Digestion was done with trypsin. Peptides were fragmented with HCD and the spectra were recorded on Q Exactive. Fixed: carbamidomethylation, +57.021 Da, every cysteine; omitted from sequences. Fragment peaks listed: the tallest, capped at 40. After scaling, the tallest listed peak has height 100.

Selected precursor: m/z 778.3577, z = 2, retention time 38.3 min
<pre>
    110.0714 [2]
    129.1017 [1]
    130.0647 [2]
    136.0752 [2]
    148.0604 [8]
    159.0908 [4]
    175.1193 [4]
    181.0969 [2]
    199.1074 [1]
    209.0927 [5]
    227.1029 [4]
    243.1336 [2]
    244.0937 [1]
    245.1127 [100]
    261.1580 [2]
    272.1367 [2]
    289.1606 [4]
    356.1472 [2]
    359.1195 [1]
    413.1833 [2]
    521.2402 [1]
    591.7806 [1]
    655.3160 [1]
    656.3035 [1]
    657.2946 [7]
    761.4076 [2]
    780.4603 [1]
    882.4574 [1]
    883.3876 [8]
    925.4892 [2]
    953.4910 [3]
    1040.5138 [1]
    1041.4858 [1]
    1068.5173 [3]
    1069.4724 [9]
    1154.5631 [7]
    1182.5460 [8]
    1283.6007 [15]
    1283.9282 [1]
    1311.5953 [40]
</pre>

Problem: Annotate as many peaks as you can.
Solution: [(148.0604, "y1 +E"), (245.1127, "y2 +P"), (244.0937, "b3 +AGD"), (359.1195, "b4 +D"), (657.2946, "b7 +AAR"), (883.3876, "b9 +PE"), (1069.4724, "b10 +W"), (1182.5460, "b11 +L"), (591.7806, "b11²⁺"), (1311.5953, "b12 +E"), (656.3035, "b12²⁺"), (227.1029, "y2-H2O"), (356.1472, "y3-H2O"), (1154.5631, "a11"), (1283.6007, "a12"), (243.1336, "LE internal"), (413.1833, "PEW internal"), (159.0908, "imm. W")]

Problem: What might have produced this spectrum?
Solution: AGDDAARPEWLEPE
Match probability: 99%

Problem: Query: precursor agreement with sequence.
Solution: Theoretical m/z = 778.3548, thus error = +3.7 ppm.